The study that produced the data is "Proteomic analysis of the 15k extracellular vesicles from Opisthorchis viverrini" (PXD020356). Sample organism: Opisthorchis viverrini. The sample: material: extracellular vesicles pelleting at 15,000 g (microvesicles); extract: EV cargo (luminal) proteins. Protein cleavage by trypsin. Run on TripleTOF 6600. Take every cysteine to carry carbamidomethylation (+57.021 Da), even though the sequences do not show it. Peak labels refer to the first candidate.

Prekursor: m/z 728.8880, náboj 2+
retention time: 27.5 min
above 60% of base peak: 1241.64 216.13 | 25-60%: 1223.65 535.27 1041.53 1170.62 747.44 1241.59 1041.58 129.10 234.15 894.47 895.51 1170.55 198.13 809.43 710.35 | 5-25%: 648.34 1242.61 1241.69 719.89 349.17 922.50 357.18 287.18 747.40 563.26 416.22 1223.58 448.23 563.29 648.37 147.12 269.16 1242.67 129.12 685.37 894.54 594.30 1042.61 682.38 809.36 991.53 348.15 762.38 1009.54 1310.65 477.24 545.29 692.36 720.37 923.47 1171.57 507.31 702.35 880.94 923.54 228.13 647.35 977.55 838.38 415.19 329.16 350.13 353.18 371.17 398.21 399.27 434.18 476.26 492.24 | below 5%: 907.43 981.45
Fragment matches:
147.12 → y1+
234.15 → y2+
349.17 → y3+
448.23 → y4+
535.27 → y5+
648.37 → y6+
747.44 → y7+
1041.58 → y9+
1170.62 → y10+
1241.64 → y11+
685.37 → y12++
216.13 → b2+
287.18 → b3+
416.22 → b4+
563.29 → b5+
710.35 → b6+
809.43 → b7+
922.50 → b8+
1009.54 → b9+
1223.65 → b11+
1310.65 → b12+
198.13 → b2-H2O+
269.16 → b3-H2O+
398.21 → b4-H2O+
991.53 → b9-H2O+
719.89 → prec-H2O++
720.37 → prec-NH3++
399.27 → int(VLSV)
Peptide: SKAEFFVLSVDSK
Confidence: 99%
Mods: none; Molecular formula: C67H105N15O21; Calculated monoisotopic mass: 1455.7609 Da; Error: +0.3 ppm; Intensity explained: 55%; Backbone bonds with an ion: 12 of 12; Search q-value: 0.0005; Observed mass: 1455.761 Da